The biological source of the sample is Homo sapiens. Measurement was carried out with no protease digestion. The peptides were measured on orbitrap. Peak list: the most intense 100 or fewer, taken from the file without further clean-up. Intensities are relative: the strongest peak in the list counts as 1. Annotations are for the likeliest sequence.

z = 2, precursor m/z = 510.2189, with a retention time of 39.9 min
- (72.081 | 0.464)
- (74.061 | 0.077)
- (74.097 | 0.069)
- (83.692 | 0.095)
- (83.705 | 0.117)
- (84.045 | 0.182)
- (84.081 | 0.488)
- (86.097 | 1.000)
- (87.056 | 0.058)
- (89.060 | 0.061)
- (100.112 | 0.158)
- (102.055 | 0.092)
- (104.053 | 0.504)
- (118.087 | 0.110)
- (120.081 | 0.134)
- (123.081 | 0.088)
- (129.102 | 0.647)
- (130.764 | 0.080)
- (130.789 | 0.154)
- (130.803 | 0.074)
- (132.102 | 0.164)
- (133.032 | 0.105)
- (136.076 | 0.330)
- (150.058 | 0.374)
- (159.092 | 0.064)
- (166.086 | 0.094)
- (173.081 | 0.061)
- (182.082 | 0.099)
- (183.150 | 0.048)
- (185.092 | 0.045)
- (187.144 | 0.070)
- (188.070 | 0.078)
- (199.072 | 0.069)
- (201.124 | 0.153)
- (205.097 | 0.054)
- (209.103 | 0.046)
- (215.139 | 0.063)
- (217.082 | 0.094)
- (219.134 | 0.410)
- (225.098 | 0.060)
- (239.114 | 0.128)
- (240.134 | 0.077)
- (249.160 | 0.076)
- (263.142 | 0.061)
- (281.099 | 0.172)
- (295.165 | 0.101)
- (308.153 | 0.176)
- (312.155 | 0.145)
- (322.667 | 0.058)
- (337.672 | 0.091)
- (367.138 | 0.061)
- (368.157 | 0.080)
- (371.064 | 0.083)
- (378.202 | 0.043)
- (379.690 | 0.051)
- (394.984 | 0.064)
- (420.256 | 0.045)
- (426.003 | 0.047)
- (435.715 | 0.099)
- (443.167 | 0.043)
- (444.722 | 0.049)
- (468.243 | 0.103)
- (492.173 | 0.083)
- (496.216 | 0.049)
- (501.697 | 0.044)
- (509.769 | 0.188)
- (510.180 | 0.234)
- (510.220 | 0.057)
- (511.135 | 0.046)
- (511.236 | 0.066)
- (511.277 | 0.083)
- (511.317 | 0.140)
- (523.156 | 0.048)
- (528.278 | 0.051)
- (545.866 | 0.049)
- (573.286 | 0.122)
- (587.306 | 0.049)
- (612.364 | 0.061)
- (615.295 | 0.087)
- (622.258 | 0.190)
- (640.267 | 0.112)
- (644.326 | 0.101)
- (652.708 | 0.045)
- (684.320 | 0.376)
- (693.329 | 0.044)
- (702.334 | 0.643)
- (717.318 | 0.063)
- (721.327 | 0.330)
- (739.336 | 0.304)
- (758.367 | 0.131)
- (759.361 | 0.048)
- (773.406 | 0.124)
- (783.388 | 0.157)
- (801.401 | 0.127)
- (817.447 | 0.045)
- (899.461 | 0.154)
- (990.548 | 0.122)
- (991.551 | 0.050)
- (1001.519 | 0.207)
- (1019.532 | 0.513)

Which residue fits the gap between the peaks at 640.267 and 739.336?
Gap of 99.069 observed, consistent with residue mass 99.068 for valine (V).

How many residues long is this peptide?
9 residues in total.

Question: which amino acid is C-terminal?
Residue: methionine (M).

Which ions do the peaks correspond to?
104.053 → immonium M
72.081 → immonium V
150.058 → y(1)
721.327 → b(7)-H2O
739.336 → b(7)
622.258 → b(6)-H2O
84.045 → immonium E-H2O
281.099 → y(2)
239.114 → b(2)
640.267 → b(6)
102.055 → immonium E
368.157 → b(3)
74.061 → a(1)
510.220 → prec 2+
496.216 → b(4)

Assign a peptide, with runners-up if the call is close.
THEQGSVMM
How sure: very high, 99%

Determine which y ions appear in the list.
y1 and y2.